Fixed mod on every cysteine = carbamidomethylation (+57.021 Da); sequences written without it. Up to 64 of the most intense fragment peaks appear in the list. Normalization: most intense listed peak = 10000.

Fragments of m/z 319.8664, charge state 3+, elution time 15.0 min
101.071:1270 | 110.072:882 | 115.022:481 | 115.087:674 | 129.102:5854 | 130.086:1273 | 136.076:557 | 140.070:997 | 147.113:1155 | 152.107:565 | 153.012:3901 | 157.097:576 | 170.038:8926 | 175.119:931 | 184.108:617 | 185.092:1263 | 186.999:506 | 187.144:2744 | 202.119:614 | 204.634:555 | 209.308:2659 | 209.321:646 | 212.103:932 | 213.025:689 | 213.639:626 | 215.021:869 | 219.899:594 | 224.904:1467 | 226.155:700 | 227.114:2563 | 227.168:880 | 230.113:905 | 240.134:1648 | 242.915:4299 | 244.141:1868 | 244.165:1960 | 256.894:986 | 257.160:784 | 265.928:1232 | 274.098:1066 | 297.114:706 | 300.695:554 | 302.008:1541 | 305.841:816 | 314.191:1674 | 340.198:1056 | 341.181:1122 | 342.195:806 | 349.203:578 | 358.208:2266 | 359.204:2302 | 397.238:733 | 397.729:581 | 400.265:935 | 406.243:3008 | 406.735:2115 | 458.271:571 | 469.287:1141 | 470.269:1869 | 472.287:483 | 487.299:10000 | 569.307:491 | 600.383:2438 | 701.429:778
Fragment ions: {"147.113": "y1 +K", "244.165": "y2 +P", "400.265": "y3 +R", "487.299": "y4 +S", "600.383": "y5 +I", "300.695": "y5^2+", "701.429": "y6 +T", "257.160": "b2 +KQ", "358.208": "b3 +T", "406.243": "b7^2+", "129.102": "y1-H2O", "130.086": "y1-NH3", "226.155": "y2-H2O", "469.287": "y4-H2O", "470.269": "y4-NH3", "406.735": "y7-NH3^2+", "240.134": "b2-NH3", "340.198": "b3-H2O", "341.181": "b3-NH3", "349.203": "b6-NH3^2+", "397.238": "b7-H2O^2+", "397.729": "b7-NH3^2+", "314.191": "p-NH3^3+", "458.271": "int. TISR", "101.071": "imm(Q)"}
Peptide matches:
- KQTISRPK, 0.99
Chemical formula: C41H76N14O12
Precursor error: +0.7 ppm
Backbone bonds with an ion: 6 of 7
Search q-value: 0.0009
Measured neutral mass: 956.577 Da
Cleavage: one end was not made by the enzyme

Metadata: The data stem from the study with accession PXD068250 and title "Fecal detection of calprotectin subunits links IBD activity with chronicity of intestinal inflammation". The sample was taken from Homo sapiens. Cleaved with trypsin. Instrument used: Orbitrap Eclipse. Fragmentation used: HCD.